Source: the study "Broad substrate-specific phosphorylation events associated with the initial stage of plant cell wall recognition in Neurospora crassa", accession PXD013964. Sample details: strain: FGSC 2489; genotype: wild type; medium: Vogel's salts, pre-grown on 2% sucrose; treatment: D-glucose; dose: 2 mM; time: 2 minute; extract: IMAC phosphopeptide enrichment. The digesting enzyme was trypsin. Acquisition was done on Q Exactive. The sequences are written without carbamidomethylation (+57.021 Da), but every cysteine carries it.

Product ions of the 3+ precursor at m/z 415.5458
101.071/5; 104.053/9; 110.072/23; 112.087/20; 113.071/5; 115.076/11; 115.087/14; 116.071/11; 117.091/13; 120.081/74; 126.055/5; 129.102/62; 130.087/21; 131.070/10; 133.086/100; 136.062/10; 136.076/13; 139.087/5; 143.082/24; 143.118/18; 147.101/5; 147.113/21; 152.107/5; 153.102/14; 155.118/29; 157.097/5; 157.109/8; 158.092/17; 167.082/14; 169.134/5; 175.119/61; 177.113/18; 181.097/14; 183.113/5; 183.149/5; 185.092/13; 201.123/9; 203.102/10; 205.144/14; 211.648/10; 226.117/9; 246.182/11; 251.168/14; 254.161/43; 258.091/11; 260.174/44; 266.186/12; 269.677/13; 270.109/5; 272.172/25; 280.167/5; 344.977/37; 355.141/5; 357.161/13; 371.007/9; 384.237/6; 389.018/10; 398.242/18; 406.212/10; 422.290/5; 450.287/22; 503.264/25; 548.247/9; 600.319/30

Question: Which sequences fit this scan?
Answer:
#1 RPIT[Phospho]PPPCVK | 99%

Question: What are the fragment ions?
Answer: 147.113 is y1 | 246.182 is y2 | 406.212 is y3 | 503.264 is y4 | 600.319 is y5 | 254.161 is b2 | 129.102 is y1-H2O | 130.087 is y1-NH3 | 175.119 is b3-H2O^2+ | 450.287 is b4-H3PO4 | 355.141 is internal PPC | 357.161 is internal PCV | 112.087 is imm R-NH3

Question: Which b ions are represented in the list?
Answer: b2.

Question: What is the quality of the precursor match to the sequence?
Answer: The calculated m/z equals 415.5456; accordingly, the error equals +0.6 ppm.

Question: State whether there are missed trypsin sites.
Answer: No missed cleavages.